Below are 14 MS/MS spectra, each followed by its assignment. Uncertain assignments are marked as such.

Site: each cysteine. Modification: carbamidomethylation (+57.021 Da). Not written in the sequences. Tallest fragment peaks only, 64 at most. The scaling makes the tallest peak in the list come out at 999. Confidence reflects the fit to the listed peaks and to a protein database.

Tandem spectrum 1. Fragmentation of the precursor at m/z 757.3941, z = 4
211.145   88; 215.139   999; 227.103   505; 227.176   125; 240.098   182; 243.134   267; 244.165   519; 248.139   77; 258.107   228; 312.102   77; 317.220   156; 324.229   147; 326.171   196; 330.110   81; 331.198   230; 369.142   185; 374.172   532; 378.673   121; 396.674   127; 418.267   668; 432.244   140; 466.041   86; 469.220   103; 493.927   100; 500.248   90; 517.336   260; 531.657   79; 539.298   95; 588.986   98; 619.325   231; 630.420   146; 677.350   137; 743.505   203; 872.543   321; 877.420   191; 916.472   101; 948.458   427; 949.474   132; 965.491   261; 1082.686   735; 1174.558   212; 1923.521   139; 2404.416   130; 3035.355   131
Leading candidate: QFAPIHAEAPEFIEMSVEQEILVTGIK
Certainty: very likely, 90%
Competing matches: -
Monoisotopic mass: 3025.5471 Da
Assignments:
418.267 → y4
374.172 → PEF internal
948.458 → b9-NH3
872.543 → y8
965.491 → b9
517.336 → y5
619.325 → PIHAEA internal
1174.558 → b11-NH3
743.505 → y7
877.420 → b8-NH3
317.220 → y3
630.420 → y6
677.350 → b6-NH3
949.474 → b17++
539.298 → b5-H2O
248.139 → a2

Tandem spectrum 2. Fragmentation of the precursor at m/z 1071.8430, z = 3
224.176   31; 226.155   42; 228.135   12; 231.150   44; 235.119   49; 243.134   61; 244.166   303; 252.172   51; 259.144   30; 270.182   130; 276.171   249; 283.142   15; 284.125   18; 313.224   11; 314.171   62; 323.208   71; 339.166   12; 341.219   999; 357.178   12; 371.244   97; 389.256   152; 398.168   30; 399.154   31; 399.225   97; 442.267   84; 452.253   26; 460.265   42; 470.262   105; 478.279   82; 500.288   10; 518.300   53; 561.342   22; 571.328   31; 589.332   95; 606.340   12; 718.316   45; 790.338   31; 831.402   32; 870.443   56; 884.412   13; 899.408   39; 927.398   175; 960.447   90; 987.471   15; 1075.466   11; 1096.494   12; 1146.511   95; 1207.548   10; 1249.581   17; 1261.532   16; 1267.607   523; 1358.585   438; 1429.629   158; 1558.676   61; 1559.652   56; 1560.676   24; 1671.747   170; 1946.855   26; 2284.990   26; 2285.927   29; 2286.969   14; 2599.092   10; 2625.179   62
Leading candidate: FKLEAPDADELPRSDFDPGQDTYQHPPK
Certainty: very likely, 90%
Competing matches: -
Monoisotopic mass: 3212.5051 Da
Assignments:
341.219 → y3
1267.607 → y11
244.166 → y2
276.171 → b2
389.256 → b3
371.244 → b3-H2O
589.332 → b5
442.267 → KLEA internal
478.279 → y4
323.208 → y3-H2O
314.171 → LEA internal
2625.179 → y23
243.134 → LE internal
870.443 → y7
518.300 → b4
235.119 → HP internal
718.316 → PRSDFD internal
460.265 → y4-H2O
226.155 → y2-H2O
571.328 → b5-H2O
399.154 → PDAD internal
398.168 → DPGQ internal
259.144 → b2-NH3
561.342 → a5
284.125 → APD internal
1249.581 → y11-H2O
283.142 → PGQ internal
987.471 → b9
1096.494 → y9-NH3
606.340 → y5
500.288 → b4-H2O

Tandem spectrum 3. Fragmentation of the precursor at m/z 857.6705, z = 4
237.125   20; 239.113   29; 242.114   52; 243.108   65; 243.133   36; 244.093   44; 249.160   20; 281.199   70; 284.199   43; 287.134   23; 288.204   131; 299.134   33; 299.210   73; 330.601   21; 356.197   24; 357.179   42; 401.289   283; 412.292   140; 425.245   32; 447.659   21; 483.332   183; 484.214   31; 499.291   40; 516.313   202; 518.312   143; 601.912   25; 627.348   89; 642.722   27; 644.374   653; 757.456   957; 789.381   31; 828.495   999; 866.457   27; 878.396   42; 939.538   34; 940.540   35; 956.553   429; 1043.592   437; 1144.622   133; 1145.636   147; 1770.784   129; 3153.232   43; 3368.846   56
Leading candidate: KAVLASMDNENM(+15.99)HTPDIGGQGTTSQAIQDIIR
Certainty: toss-up, 50%
Competing matches: KAVLASM(+15.99)DNENMHTPDIGGQGTTSQAIQDIIR (toss-up, 40%)
The doubt is over which residue is modified.
Assignments for the first candidate:
828.495 → y7
757.456 → y6
644.374 → y5
1043.592 → y9
956.553 → y8
401.289 → y3
516.313 → y4
483.332 → b5
412.292 → b4
1144.622 → y10
288.204 → y2
1770.784 → b16
627.348 → y5-NH3
299.210 → b3
281.199 → b3-H2O
243.108 → GGQ internal
244.093 → NE internal
284.199 → AVL internal
357.179 → IQD internal
499.291 → y4-NH3
940.540 → y8-NH3 iso1
939.538 → y8-NH3
239.113 → HT internal
287.134 → QGT internal

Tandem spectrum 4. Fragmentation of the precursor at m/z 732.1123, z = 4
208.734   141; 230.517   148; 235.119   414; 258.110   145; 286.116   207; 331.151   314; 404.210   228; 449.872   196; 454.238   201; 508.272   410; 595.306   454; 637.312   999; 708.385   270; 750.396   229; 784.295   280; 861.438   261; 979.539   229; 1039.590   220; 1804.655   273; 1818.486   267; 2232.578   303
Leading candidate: HPNGTQETILLNHTFNETQIEWFR
Certainty: toss-up, 60%
Competing matches: -
Assignments:
637.312 → y4
235.119 → b2
508.272 → y3
331.151 → b3-H2O
861.438 → y6-NH3
750.396 → y5
258.110 → QE internal

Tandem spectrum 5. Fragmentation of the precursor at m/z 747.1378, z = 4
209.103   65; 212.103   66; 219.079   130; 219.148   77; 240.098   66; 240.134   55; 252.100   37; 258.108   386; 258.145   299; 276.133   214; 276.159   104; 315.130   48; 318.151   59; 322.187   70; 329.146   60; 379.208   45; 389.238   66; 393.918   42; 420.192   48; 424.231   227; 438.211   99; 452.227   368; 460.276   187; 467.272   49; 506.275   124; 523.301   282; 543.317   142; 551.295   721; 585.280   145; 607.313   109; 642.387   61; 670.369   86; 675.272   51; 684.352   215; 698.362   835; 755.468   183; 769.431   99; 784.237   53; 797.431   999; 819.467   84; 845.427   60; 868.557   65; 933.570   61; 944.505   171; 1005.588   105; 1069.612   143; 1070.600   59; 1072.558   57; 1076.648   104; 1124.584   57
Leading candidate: LSNHVFVFQGAGEAAM(+15.99)GIAHLLVM(+15.99)ALEK
Certainty: very likely, 90%
Competing matches: -
Monoisotopic mass: 2984.5252 Da
Assignments:
797.431 → b7
698.362 → b6
551.295 → b5
258.108 → AGE internal
452.227 → b4
258.145 → y2-H2O
523.301 → a5
424.231 → a4
276.133 → FQ internal
460.276 → y4
755.468 → y7-CH4SO
944.505 → b8
1069.612 → y9
543.317 → y5-CH4SO
219.079 → AM(+15.99) internal
607.313 → y5
276.159 → y2
1076.648 → y10-CH4SO
438.211 → SNHV internal
670.369 → a6
819.467 → y7
322.187 → IAH internal
240.098 → AGE-H2O internal
389.238 → y3
868.557 → y8-CH4SO
209.103 → AH internal
642.387 → y6-CH4SO
329.146 → AGEA internal
318.151 → M(+15.99)GI internal
1072.558 → b9
315.130 → GAGE internal
379.208 → GIAH internal

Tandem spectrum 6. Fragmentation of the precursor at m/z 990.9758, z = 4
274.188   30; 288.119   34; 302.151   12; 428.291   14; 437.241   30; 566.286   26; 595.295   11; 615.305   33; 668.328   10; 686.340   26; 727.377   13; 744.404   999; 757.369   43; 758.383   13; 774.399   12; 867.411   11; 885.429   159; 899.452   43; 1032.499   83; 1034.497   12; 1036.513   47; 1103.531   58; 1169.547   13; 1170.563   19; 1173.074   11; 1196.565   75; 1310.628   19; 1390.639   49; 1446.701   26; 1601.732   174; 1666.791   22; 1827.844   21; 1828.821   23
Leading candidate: KEIEDAAQFATADPEPPLEELGYHIYSSDPPFEVR
Certainty: very likely, 90%
Competing matches: -
Monoisotopic mass: 3959.8741 Da
Assignments:
744.404 → y6
885.429 → b8
1032.499 → b9
1196.565 → y10
1103.531 → b10
1390.639 → b13
757.369 → b7
288.119 → TAD internal
615.305 → b5
274.188 → y2
437.241 → EPPL internal
1446.701 → y12
566.286 → PPLEE internal
686.340 → b6
1666.791 → y14
727.377 → y6-NH3
1173.074 → y20++
867.411 → b8-H2O
668.328 → b6-H2O

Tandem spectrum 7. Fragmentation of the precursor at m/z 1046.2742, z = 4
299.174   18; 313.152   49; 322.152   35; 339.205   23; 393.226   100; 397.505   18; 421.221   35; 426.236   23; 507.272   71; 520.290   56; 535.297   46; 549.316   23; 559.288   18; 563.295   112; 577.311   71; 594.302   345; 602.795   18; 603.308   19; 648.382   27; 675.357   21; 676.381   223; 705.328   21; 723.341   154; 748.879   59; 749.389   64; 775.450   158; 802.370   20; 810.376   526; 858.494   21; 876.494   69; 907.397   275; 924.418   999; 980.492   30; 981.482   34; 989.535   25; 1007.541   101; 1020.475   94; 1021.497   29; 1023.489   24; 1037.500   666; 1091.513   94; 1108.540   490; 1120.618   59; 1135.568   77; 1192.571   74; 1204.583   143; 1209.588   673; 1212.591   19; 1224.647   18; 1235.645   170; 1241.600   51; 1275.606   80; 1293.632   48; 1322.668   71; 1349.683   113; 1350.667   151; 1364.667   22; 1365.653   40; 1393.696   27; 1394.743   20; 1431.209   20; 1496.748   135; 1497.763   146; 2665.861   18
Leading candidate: AALPSHVVTMLDNFPTNLHPM(+15.99)SQLSAAITALNSESNFAR
Certainty: near certain, 98%
Competing matches: -
Monoisotopic mass: 4181.0674 Da
Assignments:
924.418 → y8
1209.588 → y11
1037.500 → y9
810.376 → y7
1108.540 → y10
594.302 → y5
907.397 → y8-NH3
676.381 → b7
1235.645 → b12
775.450 → b8
723.341 → y6
1350.667 → b25-H2O++
1497.763 → b14 iso1
1496.748 → b14
1349.683 → b13
563.295 → PTNLH internal
1007.541 → b10
393.226 → y3
1020.475 → y9-NH3
1091.513 → y10-NH3
1192.571 → y11-NH3
507.272 → y4
1322.668 → y12
577.311 → b6
876.494 → b9
748.879 → b14++
1120.618 → b11
520.290 → PSHVV internal
313.152 → PTN internal
421.221 → PSHV internal
322.152 → PSH internal
1021.497 → y28+++
1393.696 → y13
648.382 → a7
989.535 → b10-H2O
426.236 → PTNL internal
549.316 → a6
675.357 → b13++
705.328 → y6-H2O
858.494 → b9-H2O
299.174 → ALN internal

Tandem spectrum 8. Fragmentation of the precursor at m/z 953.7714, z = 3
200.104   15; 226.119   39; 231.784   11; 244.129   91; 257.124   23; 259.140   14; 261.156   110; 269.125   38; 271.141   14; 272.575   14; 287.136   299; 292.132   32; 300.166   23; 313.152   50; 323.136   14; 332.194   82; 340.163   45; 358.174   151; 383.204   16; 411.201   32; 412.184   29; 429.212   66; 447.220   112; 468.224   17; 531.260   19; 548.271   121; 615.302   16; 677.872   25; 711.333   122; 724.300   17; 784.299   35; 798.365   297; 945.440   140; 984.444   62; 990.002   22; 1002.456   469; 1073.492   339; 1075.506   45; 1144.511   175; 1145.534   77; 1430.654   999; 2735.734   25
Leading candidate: unknown

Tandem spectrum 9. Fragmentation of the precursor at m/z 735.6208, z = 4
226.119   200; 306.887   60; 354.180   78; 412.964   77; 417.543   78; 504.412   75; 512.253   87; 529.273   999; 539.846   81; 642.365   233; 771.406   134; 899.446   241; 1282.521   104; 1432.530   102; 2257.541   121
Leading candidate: LPANALLGEENKGFYYLM(+15.99)QELPQER
Certainty: toss-up, 60%
Competing matches: -
Assignments:
529.273 → y4
899.446 → y7
642.365 → y5
226.119 → PQ internal
771.406 → y6
512.253 → y4-NH3
354.180 → PANA internal

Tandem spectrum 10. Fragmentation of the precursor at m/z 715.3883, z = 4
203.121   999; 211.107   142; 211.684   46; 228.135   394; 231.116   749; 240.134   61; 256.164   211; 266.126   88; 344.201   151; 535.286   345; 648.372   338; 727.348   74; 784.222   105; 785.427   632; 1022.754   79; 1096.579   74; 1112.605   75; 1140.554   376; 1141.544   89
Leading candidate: MVLAAAGGVEHQQLLDLAQKHLSSVSR
Certainty: toss-up, 60%
Competing matches: -
Assignments:
203.121 → a2
231.116 → b2
785.427 → y7
535.286 → y5
648.372 → y6
256.164 → LAA internal
344.201 → b3
266.126 → HQ internal
1112.605 → y10

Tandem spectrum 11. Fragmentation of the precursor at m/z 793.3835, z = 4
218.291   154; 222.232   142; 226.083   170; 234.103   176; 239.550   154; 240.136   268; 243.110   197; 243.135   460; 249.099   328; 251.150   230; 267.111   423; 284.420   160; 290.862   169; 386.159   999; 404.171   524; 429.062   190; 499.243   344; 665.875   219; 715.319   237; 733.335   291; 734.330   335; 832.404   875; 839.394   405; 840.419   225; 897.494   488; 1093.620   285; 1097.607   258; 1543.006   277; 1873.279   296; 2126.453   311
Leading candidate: EHHLSEVQNMASEEKLEQVLSSM(+15.99)KENK
Certainty: toss-up, 60%
Competing matches: -
Assignments:
386.159 → b3-H2O
832.404 → b7
404.171 → b3
243.135 → LE internal
267.111 → b2
839.394 → y7
499.243 → b4-H2O
249.099 → b2-H2O
733.335 → b6
715.319 → b6-H2O
251.150 → HL internal
243.110 → QN internal

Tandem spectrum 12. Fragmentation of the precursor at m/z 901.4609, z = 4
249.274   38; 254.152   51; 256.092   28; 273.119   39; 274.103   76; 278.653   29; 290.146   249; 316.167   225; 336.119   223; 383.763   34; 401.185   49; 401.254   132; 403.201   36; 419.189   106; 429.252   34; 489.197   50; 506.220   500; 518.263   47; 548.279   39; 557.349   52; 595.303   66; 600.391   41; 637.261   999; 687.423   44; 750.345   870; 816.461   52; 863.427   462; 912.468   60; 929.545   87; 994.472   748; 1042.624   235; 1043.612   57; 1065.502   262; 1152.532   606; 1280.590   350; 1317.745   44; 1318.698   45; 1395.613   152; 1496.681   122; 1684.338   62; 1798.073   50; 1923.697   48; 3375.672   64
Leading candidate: LKPAFIKPYGTVTAANSSFLTDGASAMLIMSEDR
Certainty: very likely, 90%
Competing matches: -
Monoisotopic mass: 3601.8160 Da
Assignments:
637.261 → y5
750.345 → y6
994.472 → y8
1152.532 → y10
506.220 → y4
863.427 → y7
1280.590 → y12
1065.502 → y9
290.146 → y2
316.167 → PAF internal
1395.613 → y13
1496.681 → y14
419.189 → y3
274.103 → TDG internal
557.349 → b5
489.197 → y4-NH3
401.185 → y3-H2O
518.263 → PYGTV internal
273.119 → y2-NH3
403.201 → SAML internal
429.252 → PAFI internal
256.092 → TDG-H2O internal

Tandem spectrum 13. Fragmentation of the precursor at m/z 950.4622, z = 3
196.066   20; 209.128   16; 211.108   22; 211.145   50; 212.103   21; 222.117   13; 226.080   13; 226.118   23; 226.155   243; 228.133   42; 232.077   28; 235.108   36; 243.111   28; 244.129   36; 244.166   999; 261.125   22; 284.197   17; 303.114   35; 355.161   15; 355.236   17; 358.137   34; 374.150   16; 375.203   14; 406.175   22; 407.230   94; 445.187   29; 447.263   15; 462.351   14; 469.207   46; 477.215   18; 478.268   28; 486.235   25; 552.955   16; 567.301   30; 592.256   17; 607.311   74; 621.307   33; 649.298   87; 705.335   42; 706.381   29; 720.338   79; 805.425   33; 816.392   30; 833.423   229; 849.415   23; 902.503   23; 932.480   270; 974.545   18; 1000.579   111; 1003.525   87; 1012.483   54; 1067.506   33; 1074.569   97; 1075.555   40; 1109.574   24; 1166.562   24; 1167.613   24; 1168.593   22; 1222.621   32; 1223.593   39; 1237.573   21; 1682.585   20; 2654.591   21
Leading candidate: KDGGQYALVAACAAGGQGHAM(+15.99)IVEAYPK
Certainty: very likely, 90%
Competing matches: -
Monoisotopic mass: 2848.3636 Da
Assignments:
244.166 → y2
932.480 → b9
226.155 → y2-H2O
833.423 → b8
1074.569 → b11
407.230 → y3
1003.525 → b10
649.298 → b6
720.338 → b7
607.311 → y5
469.207 → b5-NH3
244.129 → b2
235.108 → b5-NH3++
303.114 → AAC internal
358.137 → DGGQ internal
805.425 → a8
816.392 → b8-NH3
706.381 → y6
243.111 → GGQ internal
478.268 → y4
232.077 → AC internal
486.235 → b5
1167.613 → y11-CH4SO
226.118 → b2-H2O
902.503 → y8-CH4SO
261.125 → YP internal
406.175 → GGQY internal
284.197 → ALV internal
355.236 → ALVA internal
374.150 → AACA internal
447.263 → YALV internal

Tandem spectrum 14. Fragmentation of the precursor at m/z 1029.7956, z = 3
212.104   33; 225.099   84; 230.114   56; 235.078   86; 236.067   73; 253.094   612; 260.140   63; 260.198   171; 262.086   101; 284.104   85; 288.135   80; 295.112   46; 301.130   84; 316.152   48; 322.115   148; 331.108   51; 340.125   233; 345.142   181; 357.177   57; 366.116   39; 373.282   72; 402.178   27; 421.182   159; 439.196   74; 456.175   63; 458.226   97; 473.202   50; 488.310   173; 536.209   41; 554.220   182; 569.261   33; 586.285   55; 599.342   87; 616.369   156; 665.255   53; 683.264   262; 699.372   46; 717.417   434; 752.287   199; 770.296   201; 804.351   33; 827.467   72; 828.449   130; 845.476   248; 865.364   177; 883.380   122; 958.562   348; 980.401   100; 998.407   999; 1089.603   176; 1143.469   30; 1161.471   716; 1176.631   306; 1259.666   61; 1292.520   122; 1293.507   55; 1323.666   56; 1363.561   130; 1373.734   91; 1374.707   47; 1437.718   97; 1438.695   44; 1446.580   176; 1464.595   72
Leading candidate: DHSVDESLDYMATWNM(+15.99)SMLQTQDIIK
Certainty: near certain, 99%
Competing matches: -
Monoisotopic mass: 3086.3671 Da
Assignments:
998.407 → b9
1161.471 → b10
253.094 → b2
717.417 → y6
958.562 → y8
1176.631 → y10
683.264 → b6
845.476 → y7
340.125 → b3
770.296 → b7
752.287 → b7-H2O
554.220 → b5
345.142 → TQD internal
865.364 → b8-H2O
1089.603 → y9
1446.580 → b13-H2O
488.310 → y4
260.198 → y2
421.182 → b4-H2O
616.369 → y5
322.115 → b3-H2O
828.449 → y7-NH3
1363.561 → b12
1292.520 → b11
883.380 → b8
262.086 → NM(+15.99) internal
980.401 → b9-H2O
458.226 → TQDI internal
1437.718 → y12
599.342 → y5-NH3
225.099 → a2
301.130 → WN internal
288.135 → TW internal
439.196 → b4
373.282 → y3
1464.595 → b13
827.467 → y7-H2O
260.140 → TW-CO internal
1259.666 → y11-CH4SO
357.177 → QDI internal
1323.666 → y11
230.114 → QT internal
665.255 → b6-H2O
473.202 → QTQD internal
316.152 → SLD internal
295.112 → YM internal
536.209 → b5-H2O
366.116 → M(+15.99)SM internal
212.104 → QT-H2O internal
1143.469 → b10-H2O
402.178 → TWN internal

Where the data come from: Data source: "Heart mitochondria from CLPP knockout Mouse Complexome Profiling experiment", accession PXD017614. Source organism: Mus musculus. The digesting enzyme was trypsin. Mass spectrometer used: Q Exactive. The software merged each recognised isotope cluster into one peak at charge 1.